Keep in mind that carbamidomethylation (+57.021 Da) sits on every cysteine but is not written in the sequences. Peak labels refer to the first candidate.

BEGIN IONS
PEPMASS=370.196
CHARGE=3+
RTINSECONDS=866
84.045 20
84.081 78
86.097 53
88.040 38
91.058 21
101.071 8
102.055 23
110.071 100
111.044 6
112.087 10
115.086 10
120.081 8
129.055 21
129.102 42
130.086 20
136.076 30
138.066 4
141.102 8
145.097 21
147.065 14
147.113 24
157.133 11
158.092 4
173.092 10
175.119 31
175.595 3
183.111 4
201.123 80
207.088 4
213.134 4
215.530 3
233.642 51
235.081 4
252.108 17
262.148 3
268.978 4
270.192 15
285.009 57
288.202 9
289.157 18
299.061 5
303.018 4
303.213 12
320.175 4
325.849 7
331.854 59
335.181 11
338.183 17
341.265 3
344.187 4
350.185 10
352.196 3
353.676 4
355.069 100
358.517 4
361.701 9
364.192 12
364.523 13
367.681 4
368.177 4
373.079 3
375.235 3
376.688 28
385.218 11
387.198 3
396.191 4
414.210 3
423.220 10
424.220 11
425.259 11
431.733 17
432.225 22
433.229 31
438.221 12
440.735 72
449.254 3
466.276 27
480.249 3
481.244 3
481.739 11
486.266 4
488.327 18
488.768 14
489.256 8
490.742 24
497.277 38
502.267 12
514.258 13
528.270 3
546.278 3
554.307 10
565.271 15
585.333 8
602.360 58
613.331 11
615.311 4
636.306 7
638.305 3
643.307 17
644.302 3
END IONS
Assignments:
147.113: y1
303.213: y2
466.276: y3
233.642: y3++
440.735: y6++
497.277: y7++
331.854: y7+++
385.218: b3
514.258: b4
643.307: b5
481.739: b7++
129.102: y1-H2O
130.086: y1-NH3
449.254: y3-NH3
289.157: y4-H2O++
353.676: y5-H2O++
431.733: y6-H2O++
432.225: y6-NH3++
488.768: y7-NH3++
88.040: a1
201.123: a2
486.266: a4
615.311: a5
364.192: parent-H2O+++
364.523: parent-NH3+++
84.045: Imm-E-H2O
84.081: Imm-K-NH3
86.097: Imm-L/I
102.055: Imm-E
112.087: Imm-R-NH3
136.076: Imm-Y
Rank 1: DLREEYRK
Certainty: 99%
Elemental formula: C47H77N15O16
Monoisotopic mass: 1107.5673 Da
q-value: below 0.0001
Observed mass: 1107.566 Da

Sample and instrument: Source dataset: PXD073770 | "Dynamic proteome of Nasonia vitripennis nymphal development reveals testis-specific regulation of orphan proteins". The sample comes from Nasonia vitripennis. Proteolytic enzyme: trypsin. For these measurements the instrument was Q Exactive HF.